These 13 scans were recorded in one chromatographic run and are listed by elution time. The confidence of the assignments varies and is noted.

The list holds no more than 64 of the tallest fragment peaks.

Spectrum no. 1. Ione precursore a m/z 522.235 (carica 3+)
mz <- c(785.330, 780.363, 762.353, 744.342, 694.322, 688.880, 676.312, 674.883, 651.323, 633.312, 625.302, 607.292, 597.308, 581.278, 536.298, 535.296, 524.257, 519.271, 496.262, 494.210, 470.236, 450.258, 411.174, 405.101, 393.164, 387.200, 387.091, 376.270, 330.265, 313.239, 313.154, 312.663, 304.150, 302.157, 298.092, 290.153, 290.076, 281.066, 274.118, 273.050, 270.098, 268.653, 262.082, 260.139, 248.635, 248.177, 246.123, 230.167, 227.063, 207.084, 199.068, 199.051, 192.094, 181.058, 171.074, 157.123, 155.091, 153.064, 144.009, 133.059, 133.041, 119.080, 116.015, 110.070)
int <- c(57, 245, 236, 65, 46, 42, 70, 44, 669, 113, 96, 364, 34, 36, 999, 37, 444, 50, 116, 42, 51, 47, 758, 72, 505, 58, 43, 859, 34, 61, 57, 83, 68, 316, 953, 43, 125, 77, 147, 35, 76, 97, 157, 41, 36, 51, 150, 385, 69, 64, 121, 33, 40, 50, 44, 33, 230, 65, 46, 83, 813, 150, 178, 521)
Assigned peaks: 376.270 (y1 +K[TMT6plex]); 536.298 (y2 +C[Carbamidomethyl]); 268.653 (y2++); 651.323 (y3 +D); 780.363 (y4 +E); 298.092 (b2 +HC[Carbamidomethyl]); 411.174 (b3 +L); 524.257 (b4 +L); 625.302 (b5 +T); 313.154 (b5++); 785.330 (b6 +C[Carbamidomethyl]); 519.271 (y2-NH3); 260.139 (y2-NH3++); 633.312 (y3-H2O); 762.353 (y4-H2O); 393.164 (b3-H2O); 607.292 (b5-H2O); 304.150 (b5-H2O++); 270.098 (a2); 496.262 (a4); 597.308 (a5); 246.123 (C[Carbamidomethyl]L-CO internal); 262.082 (TC[Carbamidomethyl] internal); 274.118 (C[Carbamidomethyl]L internal); 290.076 (C[Carbamidomethyl]E internal); 387.091 (C[Carbamidomethyl]ED-H2O internal); 387.200 (C[Carbamidomethyl]LL internal); 405.101 (C[Carbamidomethyl]ED internal); 110.070 (Imm-H); 133.041 (Imm-C(cam)); 230.167 (intact tag)
Assignment: HC[Carbamidomethyl]LLTC[Carbamidomethyl]EDC[Carbamidomethyl]K[TMT6plex]
ID confidence: 99%
Other possibilities: -
Formula: C60[13C]4H106N17[15N]O21S3; Species: Mus musculus; Precursor neutral mass: 1563.683 Da; Order not shown by the fragments: H1-C2

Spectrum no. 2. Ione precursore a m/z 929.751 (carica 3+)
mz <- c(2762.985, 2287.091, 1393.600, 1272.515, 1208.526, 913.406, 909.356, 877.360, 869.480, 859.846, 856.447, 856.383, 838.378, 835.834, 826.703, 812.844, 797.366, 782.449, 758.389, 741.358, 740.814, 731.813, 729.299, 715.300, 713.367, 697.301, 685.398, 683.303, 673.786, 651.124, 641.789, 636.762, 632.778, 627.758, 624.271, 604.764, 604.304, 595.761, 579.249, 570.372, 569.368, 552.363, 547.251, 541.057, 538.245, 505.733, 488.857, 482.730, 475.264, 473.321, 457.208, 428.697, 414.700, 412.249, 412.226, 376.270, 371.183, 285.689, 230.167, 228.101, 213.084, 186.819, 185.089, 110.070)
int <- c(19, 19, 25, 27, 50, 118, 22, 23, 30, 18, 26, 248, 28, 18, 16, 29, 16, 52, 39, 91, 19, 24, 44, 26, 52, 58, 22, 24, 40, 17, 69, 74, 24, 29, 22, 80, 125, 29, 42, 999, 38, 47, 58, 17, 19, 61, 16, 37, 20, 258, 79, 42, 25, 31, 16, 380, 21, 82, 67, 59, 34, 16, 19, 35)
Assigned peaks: 376.270 (y1 +K[TMT6plex]); 473.321 (y2 +P); 570.372 (y3 +P); 285.689 (y3++); 685.398 (y4 +D); 782.449 (y5 +P); 869.480 (y6 +S); 475.264 (b3 +[TMT6plex]-TGS); 604.304 (b4 +E); 741.358 (b5 +H); 371.183 (b5++); 856.383 (b6 +N[Deamidated]); 428.697 (b6++); 913.406 (b7 +G); 457.208 (b7++); 505.733 (b8++ +P); 579.249 (b9++ +M[Oxidation]); 1272.515 (b10 +D); 636.762 (b10++); 729.299 (b12++ +GQ); 909.356 (b16++); 552.363 (y3-H2O); 838.378 (b6-H2O); 1208.526 (b10-CH4SO); 627.758 (b10-H2O++); 1393.600 (b12-CH4SO); 835.834 (b15-H2O++); 713.367 (a5); 185.089 (SP internal); 213.084 (PD internal); 110.070 (Imm-H); 230.167 (intact tag)
Assignment: [TMT6plex]-TGSEHN[Deamidated]GPM[Oxidation]DGQSGSETSPDPPK[TMT6plex]
ID confidence: 99%
Other possibilities: -
Formula: C108[13C]8H181N29[15N]2O46S; Species: Mus musculus; Precursor neutral mass: 2786.231 Da; Order not shown by the fragments: T1-S3, G11-Q12, S13-E16

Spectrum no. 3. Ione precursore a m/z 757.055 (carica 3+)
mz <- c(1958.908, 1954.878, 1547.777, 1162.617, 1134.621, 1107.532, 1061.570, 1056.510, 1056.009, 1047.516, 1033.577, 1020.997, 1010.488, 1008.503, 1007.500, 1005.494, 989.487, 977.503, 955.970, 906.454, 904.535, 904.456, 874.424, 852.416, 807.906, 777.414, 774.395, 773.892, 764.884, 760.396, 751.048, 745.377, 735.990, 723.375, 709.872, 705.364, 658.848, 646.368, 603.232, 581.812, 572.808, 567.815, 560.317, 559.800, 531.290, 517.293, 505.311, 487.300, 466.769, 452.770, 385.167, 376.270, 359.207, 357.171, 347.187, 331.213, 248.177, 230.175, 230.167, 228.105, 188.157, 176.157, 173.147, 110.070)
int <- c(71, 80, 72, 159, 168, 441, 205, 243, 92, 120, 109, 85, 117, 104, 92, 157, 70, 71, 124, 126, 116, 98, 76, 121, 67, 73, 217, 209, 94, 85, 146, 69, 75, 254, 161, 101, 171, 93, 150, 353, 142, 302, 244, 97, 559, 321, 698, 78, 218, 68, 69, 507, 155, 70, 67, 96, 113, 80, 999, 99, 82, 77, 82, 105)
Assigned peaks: 376.270 (y1 +K[TMT6plex]); 505.311 (y2 +E); 723.375 (y3 +W[Dioxidation]); 852.416 (y4 +E); 1010.488 (y6 +GT); 1107.532 (y7 +P); 955.970 (y12++); 359.207 (b1 +[TMT6plex]-E); 466.769 (b4++ +SK[TMT6plex]E); 1061.570 (b5 +E); 531.290 (b5++); 1162.617 (b6 +T); 581.812 (b6++); 658.848 (b8++ +PG); 773.892 (b10++ +TE); 487.300 (y2-H2O); 705.364 (y3-H2O); 572.808 (b6-H2O++); 764.884 (b10-H2O++); 331.213 (a1); 1033.577 (a5); 1134.621 (a6); 751.048 (parent-H2O+++); 357.171 (TPGT internal); 385.167 (ETPG internal); 603.232 (PGTEW[Dioxidation] internal); 230.167 (intact tag); 774.395 (b10++ 13C)
Assignment: [TMT6plex]-ESK[TMT6plex]EETPGTEW[Dioxidation]EK[TMT6plex]
ID confidence: 90%
Other possibilities: -
Formula: C90[13C]12H160N19[15N]3O35; Species: Mus musculus; Precursor neutral mass: 2268.143 Da; Order not shown by the fragments: S2-E4

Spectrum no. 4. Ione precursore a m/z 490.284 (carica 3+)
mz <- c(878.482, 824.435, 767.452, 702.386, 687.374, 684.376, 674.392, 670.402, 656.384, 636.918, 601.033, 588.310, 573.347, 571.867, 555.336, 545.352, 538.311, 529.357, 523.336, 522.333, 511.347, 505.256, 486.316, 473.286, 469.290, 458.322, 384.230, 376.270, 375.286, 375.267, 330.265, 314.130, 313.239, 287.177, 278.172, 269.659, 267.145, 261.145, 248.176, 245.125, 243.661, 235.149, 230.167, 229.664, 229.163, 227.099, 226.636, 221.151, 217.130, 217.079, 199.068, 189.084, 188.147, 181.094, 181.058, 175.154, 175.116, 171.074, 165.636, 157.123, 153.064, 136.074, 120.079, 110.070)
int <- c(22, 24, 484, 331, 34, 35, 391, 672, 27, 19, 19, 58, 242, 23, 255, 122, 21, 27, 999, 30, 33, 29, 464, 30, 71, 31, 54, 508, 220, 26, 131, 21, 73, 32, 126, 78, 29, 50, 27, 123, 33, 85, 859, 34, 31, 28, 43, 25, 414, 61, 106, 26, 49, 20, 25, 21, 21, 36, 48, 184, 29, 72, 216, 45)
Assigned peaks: 376.270 (y1 +K[TMT6plex]); 523.336 (y2 +F); 670.402 (y3 +F); 767.452 (y4 +P); 384.230 (y4++); 486.316 (b2 +K[TMT6plex]Q); 243.661 (b2++); 573.347 (b3 +S); 287.177 (b3++); 702.386 (b4 +E); 878.482 (y5-H2O); 469.290 (b2-NH3); 235.149 (b2-NH3++); 555.336 (b3-H2O); 278.172 (b3-H2O++); 684.376 (b4-H2O); 330.265 (a1); 458.322 (a2); 545.352 (a3); 674.392 (a4); 189.084 (SE-CO internal); 199.068 (SE-H2O internal); 217.079 (SE internal); 217.130 (PF-CO internal); 227.099 (EP internal); 245.125 (PF internal); 314.130 (SEP internal); 120.079 (Imm-F); 230.167 (intact tag)
Assignment: K[TMT6plex]QSEPFFK[TMT6plex]
ID confidence: 85%
Other possibilities: [TMT6plex]-KQSEPFFK[TMT6plex] (5%)
Formula: C64[13C]8H111N13[15N]2O17; Precursor neutral mass: 1467.830 Da; Order not shown by the fragments: K1-Q2

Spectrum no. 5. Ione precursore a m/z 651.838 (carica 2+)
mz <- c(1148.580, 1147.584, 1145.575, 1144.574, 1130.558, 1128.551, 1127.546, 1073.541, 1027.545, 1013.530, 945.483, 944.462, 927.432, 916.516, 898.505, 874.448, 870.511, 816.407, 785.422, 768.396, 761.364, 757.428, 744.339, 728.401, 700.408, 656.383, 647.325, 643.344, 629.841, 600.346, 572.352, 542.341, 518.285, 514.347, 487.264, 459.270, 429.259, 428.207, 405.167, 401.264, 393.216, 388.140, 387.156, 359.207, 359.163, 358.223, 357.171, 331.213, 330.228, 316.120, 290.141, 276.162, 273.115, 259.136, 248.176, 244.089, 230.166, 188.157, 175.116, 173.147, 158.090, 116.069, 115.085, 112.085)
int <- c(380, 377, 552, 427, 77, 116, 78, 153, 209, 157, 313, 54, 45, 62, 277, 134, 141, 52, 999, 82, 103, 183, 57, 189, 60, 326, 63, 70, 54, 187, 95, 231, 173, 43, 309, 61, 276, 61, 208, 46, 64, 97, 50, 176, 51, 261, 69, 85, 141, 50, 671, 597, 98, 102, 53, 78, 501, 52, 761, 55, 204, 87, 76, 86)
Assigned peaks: 175.116 (y1 +R); 290.141 (y2 +D); 405.167 (y3 +N[Deamidated]); 816.407 (y7); 944.462 (y8 +Q); 359.207 (b1 +[TMT6plex]-E); 487.264 (b2 +Q); 600.346 (b3 +L); 728.401 (b4 +Q); 785.422 (b5 +G); 898.505 (b6 +L); 1013.530 (b7 +N[Deamidated]); 1128.551 (b8 +D); 158.090 (y1-NH3); 273.115 (y2-NH3); 387.156 (y3-H2O); 388.140 (y3-NH3); 927.432 (y8-NH3); 768.396 (b5-NH3); 331.213 (a1); 459.270 (a2); 572.352 (a3); 700.408 (a4); 757.428 (a5); 870.511 (a6); 112.085 (Imm-R-NH3); 230.166 (intact tag)
Assignment: [TMT6plex]-EQLQGLN[Deamidated]DR
ID confidence: 99%
Other possibilities: -
Formula: C51[13C]4H92N15[15N]O20; Precursor neutral mass: 1301.661 Da; Order not shown by the fragments: none

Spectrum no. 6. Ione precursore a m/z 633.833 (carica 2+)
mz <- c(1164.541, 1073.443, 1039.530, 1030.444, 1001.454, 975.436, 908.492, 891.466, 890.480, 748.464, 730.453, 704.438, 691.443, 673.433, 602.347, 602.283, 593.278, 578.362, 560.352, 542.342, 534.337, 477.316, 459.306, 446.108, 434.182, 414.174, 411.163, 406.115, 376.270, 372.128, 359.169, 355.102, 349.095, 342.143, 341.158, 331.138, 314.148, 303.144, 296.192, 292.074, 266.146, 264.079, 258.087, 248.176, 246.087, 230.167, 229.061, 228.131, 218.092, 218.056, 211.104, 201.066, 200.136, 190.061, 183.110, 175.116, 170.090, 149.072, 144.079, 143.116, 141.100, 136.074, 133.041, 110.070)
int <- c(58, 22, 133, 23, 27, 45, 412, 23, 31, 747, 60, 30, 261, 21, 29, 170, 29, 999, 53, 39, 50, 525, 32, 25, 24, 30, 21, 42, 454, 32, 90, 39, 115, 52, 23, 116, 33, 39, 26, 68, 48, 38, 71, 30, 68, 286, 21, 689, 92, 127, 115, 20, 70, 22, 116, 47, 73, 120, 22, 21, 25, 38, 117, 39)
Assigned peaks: 376.270 (y1 +K[TMT6plex]); 477.316 (y2 +T); 578.362 (y3 +T); 691.443 (y4 +L); 748.464 (y5 +G); 908.492 (y6 +C[Carbamidomethyl]); 1039.530 (y7 +M); 228.131 (b2 +IN); 359.169 (b3 +M); 459.306 (y2-H2O); 560.352 (y3-H2O); 673.433 (y4-H2O); 730.453 (y5-H2O); 890.480 (y6-H2O); 891.466 (y6-NH3); 211.104 (b2-NH3); 341.158 (b3-H2O); 342.143 (b3-NH3); 200.136 (a2); 190.061 (C[Carbamidomethyl]G-CO internal); 218.056 (C[Carbamidomethyl]G internal); 218.092 (NM-CO internal); 246.087 (NM internal); 264.079 (MC[Carbamidomethyl]-CO internal); 292.074 (MC[Carbamidomethyl] internal); 331.138 (C[Carbamidomethyl]GL internal); 349.095 (MC[Carbamidomethyl]G internal); 406.115 (NMC[Carbamidomethyl] internal); 133.041 (Imm-C(cam)); 230.167 (intact tag)
Assignment: INMC[Carbamidomethyl]GLTTK[TMT6plex]
ID confidence: 99%
Other possibilities: -
Formula: C50[13C]4H96N13[15N]O16S2; Species: Mus musculus; Precursor neutral mass: 1265.651 Da; Order not shown by the fragments: I1-N2

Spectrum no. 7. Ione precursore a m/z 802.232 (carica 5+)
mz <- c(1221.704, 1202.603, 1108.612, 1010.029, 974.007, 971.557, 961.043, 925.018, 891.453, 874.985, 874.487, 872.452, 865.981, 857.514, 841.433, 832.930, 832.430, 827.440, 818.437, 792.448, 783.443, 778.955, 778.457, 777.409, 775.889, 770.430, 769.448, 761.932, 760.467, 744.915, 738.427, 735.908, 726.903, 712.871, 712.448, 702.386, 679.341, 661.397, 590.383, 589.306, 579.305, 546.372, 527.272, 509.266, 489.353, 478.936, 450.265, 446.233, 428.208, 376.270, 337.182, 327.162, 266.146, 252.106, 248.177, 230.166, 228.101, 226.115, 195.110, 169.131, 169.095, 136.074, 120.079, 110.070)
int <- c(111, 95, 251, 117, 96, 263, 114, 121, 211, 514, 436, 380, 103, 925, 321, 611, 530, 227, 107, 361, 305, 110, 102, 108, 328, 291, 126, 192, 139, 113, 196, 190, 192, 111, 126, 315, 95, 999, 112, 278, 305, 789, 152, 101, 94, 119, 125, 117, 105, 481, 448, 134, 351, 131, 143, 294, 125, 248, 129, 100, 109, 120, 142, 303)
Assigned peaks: 376.270 (y1 +K[TMT6plex]); 489.353 (y2 +I); 546.372 (y3 +G); 661.397 (y4 +D); 760.467 (y5 +V); 857.514 (y6 +P); 971.557 (y7 +N); 1108.612 (y8 +H); 1221.704 (y9 +I); 761.932 (y12++ +TTV); 874.487 (y14++ +PQ); 589.306 (b4); 702.386 (b5 +I); 712.871 (b9++); 841.433 (b12++ +GSL); 974.007 (b15++ +PPA); 865.981 (y14-NH3++); 872.452 (b7-H3PO4); 735.908 (b11-H3PO4++); 775.889 (b11-H2O++); 792.448 (b12-H3PO4++); 832.430 (b12-H2O++); 832.930 (b12-NH3++); 925.018 (b15-H3PO4++); 169.095 (PA internal); 195.110 (PP internal); 226.115 (PQ internal); 252.106 (HN internal); 266.146 (PPA internal); 327.162 (PQT internal); 337.182 (PPAA internal); 428.208 (PQTT internal); 450.265 (PPAAL internal); 527.272 (PQTTV internal); 579.305 (PPAALE internal); 712.448 (PK[TMT6plex]GSL internal); 110.070 (Imm-H); 230.166 (intact tag); 874.985 (y14++ 13C)
Assignment: [TMT6plex]-NSSAITS[Phospho]PK[TMT6plex]GSLPPAALEPQTTVIHNPVDGIK[TMT6plex]
ID confidence: 75%
Other possibilities: [TMT6plex]-NSSAIT[Phospho]SPK[TMT6plex]GSLPPAALEPQTTVIHNPVDGIK[TMT6plex] (20%)
Species: Mus musculus; Precursor neutral mass: 4006.124 Da

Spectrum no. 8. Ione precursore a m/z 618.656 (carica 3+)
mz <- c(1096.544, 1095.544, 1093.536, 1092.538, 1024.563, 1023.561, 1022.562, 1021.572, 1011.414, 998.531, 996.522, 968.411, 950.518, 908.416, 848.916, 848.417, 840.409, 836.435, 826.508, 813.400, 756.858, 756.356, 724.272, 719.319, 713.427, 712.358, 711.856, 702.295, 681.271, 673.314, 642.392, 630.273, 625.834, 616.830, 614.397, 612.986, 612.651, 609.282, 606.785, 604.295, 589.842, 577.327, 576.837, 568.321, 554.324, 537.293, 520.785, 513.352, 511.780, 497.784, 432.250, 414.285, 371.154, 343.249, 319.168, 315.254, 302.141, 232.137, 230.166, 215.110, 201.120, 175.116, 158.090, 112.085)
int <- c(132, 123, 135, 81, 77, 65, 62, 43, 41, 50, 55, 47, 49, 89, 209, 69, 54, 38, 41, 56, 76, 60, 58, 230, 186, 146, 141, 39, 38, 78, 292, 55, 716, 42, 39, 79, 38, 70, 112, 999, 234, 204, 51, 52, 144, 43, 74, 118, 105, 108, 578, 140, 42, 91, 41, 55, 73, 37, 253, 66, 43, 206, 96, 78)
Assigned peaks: 175.116 (y1 +R); 232.137 (y2 +G); 319.168 (y3 +S); 432.250 (y4 +L); 604.295 (y6 +GD); 371.154 (y7++ +D[Cation:Na]); 606.785 (y12++); 756.356 (y15++ +AVE); 343.249 (b1 +[TMT6plex]-L); 414.285 (b2 +A); 513.352 (b3 +V); 642.392 (b4 +E); 713.427 (b5 +A); 826.508 (b6 +L); 158.090 (y1-NH3); 215.110 (y2-NH3); 302.141 (y3-NH3); 724.272 (y7-NH3); 1011.414 (y10-NH3); 315.254 (a1); 614.397 (a4); 612.651 (parent-H2O+++); 201.120 (LS internal); 112.085 (Imm-R-NH3); 230.166 (intact tag); 612.986 (parent-H2O+++ 13C); 756.858 (y15++ 13C)
Assignment: [TMT6plex]-LAVEALSSLDGDLSGR plus a sodium ion in place of a proton (+21.982 Da), site not determined
ID confidence: 90%
Other possibilities: -
Species: Mus musculus; Precursor neutral mass: 1852.946 Da

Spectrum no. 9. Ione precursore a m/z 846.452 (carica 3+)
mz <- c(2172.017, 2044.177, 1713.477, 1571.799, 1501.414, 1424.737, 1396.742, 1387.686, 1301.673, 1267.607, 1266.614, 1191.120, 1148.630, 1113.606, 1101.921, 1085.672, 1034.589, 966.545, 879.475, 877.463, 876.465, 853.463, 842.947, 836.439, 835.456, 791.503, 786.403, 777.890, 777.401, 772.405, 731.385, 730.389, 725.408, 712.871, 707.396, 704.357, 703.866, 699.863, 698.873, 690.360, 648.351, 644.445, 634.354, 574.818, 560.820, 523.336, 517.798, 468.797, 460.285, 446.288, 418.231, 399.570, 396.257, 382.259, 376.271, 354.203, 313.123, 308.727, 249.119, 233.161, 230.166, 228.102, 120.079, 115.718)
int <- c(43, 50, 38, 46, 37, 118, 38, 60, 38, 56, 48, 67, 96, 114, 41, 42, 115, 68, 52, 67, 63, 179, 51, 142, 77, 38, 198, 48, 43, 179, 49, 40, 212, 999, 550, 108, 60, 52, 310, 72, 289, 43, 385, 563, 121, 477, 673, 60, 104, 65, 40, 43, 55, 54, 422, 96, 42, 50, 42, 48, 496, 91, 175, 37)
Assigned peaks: 376.271 (y1 +K[TMT6plex]); 523.336 (y2 +F); 725.408 (y3 +W[Oxidation]); 853.463 (y4 +Q); 966.545 (y5 +I); 1113.606 (y6 +F); 644.445 (b2 +[TMT6plex]-GK[TMT6plex]); 791.503 (b3 +F); 396.257 (b3++); 460.285 (b4++ +Q); 1034.589 (b5 +D); 517.798 (b5++); 1148.630 (b6 +N); 574.818 (b6++); 648.351 (b7++ +F); 1424.737 (b8 +E); 712.871 (b8++); 1571.799 (b9 +F); 786.403 (b9++); 842.947 (b10++ +I); 707.396 (y3-H2O); 835.456 (y4-H2O); 836.439 (y4-NH3); 703.866 (b8-H2O++); 704.357 (b8-NH3++); 777.401 (b9-H2O++); 777.890 (b9-NH3++); 1396.742 (a8); 120.079 (Imm-F); 230.166 (intact tag)
Assignment: [TMT6plex]-GK[TMT6plex]FQDNFEFIQW[Oxidation]FK[TMT6plex]
ID confidence: 90%
Other possibilities: -
Formula: C114[13C]12H180N23[15N]3O29; Species: Mus musculus; Precursor neutral mass: 2536.334 Da; Order not shown by the fragments: G1-K2

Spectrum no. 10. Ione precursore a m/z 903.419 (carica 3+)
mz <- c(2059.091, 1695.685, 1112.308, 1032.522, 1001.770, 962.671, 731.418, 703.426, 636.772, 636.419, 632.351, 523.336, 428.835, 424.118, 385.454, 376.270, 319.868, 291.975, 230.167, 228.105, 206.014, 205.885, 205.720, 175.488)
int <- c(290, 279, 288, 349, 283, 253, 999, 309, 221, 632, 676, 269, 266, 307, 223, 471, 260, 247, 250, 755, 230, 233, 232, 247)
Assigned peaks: 376.270 (y1 +K[TMT6plex]); 523.336 (y2 +F); 636.419 (y3 +I); 632.351 (b4); 731.418 (b5 +V); 1032.522 (b7 +WD); 703.426 (a5); 230.167 (intact tag)
Assignment: [TMT6plex]-FSPAVWDETC[Carbamidomethyl]N[Deamidated]C[Carbamidomethyl]M[Oxidation]LDIFK[TMT6plex]
ID confidence: 85%
Other possibilities: -
Formula: C115[13C]8H184N24[15N]2O36S3; Species: Mus musculus; Precursor neutral mass: 2707.235 Da; Order not shown by the fragments: F1-A4, W6-D7, E8-D15

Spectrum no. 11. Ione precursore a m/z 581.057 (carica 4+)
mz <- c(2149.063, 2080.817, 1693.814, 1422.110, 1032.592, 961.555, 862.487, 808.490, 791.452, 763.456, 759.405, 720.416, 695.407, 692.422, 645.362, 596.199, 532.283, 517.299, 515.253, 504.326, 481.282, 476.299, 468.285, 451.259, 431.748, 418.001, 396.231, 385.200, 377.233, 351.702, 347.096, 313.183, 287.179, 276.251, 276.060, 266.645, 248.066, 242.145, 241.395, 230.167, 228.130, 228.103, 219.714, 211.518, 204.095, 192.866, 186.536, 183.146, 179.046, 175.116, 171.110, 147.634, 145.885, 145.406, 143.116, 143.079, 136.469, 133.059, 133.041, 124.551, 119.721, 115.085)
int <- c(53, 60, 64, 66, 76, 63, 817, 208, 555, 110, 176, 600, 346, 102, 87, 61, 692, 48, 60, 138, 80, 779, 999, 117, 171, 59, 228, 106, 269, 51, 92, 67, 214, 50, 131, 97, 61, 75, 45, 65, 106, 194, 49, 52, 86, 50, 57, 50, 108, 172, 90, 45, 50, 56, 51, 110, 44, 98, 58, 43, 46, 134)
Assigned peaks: 175.116 (y1 +R); 532.283 (y4 +PLM[Oxidation]); 266.645 (y4++); 645.362 (y5 +I); 759.405 (y6 +N); 377.233 (b1 +[TMT6plex]-F); 476.299 (b2 +V); 720.416 (b4 +PF); 791.452 (b5 +A); 862.487 (b6 +A); 961.555 (b7 +V); 1032.592 (b8 +A); 468.285 (y4-CH4SO); 515.253 (y4-NH3); 695.407 (y6-CH4SO); 808.490 (y7-CH4SO); 692.422 (a4); 763.456 (a5); 115.085 (AA-CO internal); 143.079 (AA internal); 143.116 (AV-CO internal); 171.110 (AV internal); 228.130 (IN internal); 242.145 (AAV internal); 248.066 (N[Deamidated]C[Carbamidomethyl]-CO internal); 276.060 (N[Deamidated]C[Carbamidomethyl] internal); 313.183 (AAVA internal); 347.096 (AN[Deamidated]C[Carbamidomethyl] internal); 133.041 (Imm-C(cam)); 230.167 (intact tag)
Assignment: [TMT6plex]-FVPFAAVAAAN[Deamidated]C[Carbamidomethyl]INIPLM[Oxidation]R
ID confidence: 80%
Other possibilities: [TMT6plex]-FVPFAAVAAANC[Carbamidomethyl]INIPLM[Oxidation]R as its M+1 isotope (10%)
Precursor neutral mass: 2320.199 Da

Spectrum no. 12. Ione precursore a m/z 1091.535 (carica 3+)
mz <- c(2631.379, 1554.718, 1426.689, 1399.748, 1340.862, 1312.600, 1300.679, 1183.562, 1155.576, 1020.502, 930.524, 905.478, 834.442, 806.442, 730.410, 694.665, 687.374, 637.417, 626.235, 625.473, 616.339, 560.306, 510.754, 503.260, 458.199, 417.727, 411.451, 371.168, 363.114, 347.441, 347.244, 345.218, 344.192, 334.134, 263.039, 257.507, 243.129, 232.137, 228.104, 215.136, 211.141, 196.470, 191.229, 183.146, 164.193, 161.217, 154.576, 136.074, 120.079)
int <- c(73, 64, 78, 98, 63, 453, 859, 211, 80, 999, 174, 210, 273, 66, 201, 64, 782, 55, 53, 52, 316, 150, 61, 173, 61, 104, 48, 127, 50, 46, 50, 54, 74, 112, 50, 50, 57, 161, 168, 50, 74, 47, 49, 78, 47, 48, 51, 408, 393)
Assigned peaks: 232.137 (y2 +GR); 345.218 (y3 +I); 560.306 (y5 +SQ); 730.410 (y7 +GL); 930.524 (y9 +SL); 1300.679 (y12 +PIC[Carbamidomethyl]); 1399.748 (y13 +V); 503.260 (b3 +[TMT6plex]-GSE); 616.339 (b4 +L); 687.374 (b5 +A); 834.442 (b6 +F); 905.478 (b7 +A); 1020.502 (b8 +D); 1183.562 (b9 +Y); 1312.600 (b10 +E); 1554.718 (b12 +IE); 806.442 (a6); 1155.576 (a9); 183.146 (PI-CO internal); 211.141 (PI internal); 215.136 (EL-CO internal); 243.129 (EL internal); 334.134 (FAD internal); 344.192 (FVP internal); 371.168 (PIC[Carbamidomethyl] internal); 458.199 (PIC[Carbamidomethyl]S internal); 120.079 (Imm-F); 136.074 (Imm-Y)
Assignment: [TMT6plex]-GSELAFADYEIEN[Deamidated]GFVPIC[Carbamidomethyl]SLGLSQIGR
ID confidence: 90%
Other possibilities: -
Formula: C143[13C]4H227N34[15N]O47S; Species: Mus musculus; Precursor neutral mass: 3271.583 Da; Order not shown by the fragments: G1-E3, I11-E12, N13-F15, P17-C19, S20-L21, G22-L23, S24-Q25, G27-R28

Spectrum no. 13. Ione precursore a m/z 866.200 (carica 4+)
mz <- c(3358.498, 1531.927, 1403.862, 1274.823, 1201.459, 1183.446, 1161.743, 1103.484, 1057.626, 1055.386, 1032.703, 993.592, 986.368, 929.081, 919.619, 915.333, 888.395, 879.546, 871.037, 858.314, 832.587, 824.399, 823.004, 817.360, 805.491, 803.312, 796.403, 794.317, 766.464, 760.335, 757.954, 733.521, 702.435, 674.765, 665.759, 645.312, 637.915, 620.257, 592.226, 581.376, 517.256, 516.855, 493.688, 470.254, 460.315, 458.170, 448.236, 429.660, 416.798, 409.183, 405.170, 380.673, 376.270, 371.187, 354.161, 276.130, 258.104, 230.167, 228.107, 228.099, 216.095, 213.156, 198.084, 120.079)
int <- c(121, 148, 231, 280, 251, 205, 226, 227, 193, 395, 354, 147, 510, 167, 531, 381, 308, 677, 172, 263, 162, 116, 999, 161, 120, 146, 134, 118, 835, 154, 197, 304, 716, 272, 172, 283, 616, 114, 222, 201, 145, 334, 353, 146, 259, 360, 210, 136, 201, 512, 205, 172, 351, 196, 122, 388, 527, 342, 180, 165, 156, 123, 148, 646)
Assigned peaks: 376.270 (y1 +K[TMT6plex]); 733.521 (y2 +K[TMT6plex]); 832.587 (y3 +V); 416.798 (y3++); 919.619 (y4 +S); 460.315 (y4++); 1032.703 (y5 +L); 516.855 (y5++); 1161.743 (y6 +E); 581.376 (y6++); 1274.823 (y7 +L); 637.915 (y7++); 1403.862 (y8 +E); 702.435 (y8++); 1531.927 (y9 +Q); 766.464 (y9++); 823.004 (y10++ +L); 879.546 (y11++ +I); 929.081 (y12++ +V); 993.592 (y13++ +E); 1057.626 (y14++ +Q); 448.236 (b2 +[TMT6plex]-AM[Oxidation]); 858.314 (b5 +S[Phospho]QD); 915.333 (b6 +G); 986.368 (b7 +A); 1201.459 (b9 +SQ); 757.954 (y9-NH3++); 871.037 (y11-NH3++); 517.256 (b3-H3PO4); 645.312 (b4-H3PO4); 760.335 (b5-H3PO4); 794.317 (b5-CH4SO); 817.360 (b6-H3PO4); 888.395 (b7-H3PO4); 1055.386 (b8-H2O); 1103.484 (b9-H3PO4); 1183.446 (b9-H2O); 198.084 (SQ-H2O internal); 213.156 (VI internal); 216.095 (SQ internal); 258.104 (QE internal); 276.130 (QF internal); 371.187 (LQE internal); 405.170 (FQE internal); 470.254 (QEVI internal); 120.079 (Imm-F); 230.167 (intact tag)
Assignment: [TMT6plex]-AM[Oxidation]S[Phospho]QDGASQFQEVILQELELSVK[TMT6plex]K[TMT6plex]
ID confidence: 99%
Other possibilities: -
Formula: C140[13C]12H253N33[15N]3O50PS; Species: Mus musculus; Precursor neutral mass: 3460.771 Da; Order not shown by the fragments: A1-M2, S3-D5, S8-Q9

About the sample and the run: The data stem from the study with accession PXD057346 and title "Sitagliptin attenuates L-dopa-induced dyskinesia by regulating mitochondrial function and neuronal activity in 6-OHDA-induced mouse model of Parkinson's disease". The sample is from Mus musculus. Proteolysis was carried out with trypsin. Tandem mass spectra were obtained on Orbitrap Exploris 240 by means of HCD fragmentation.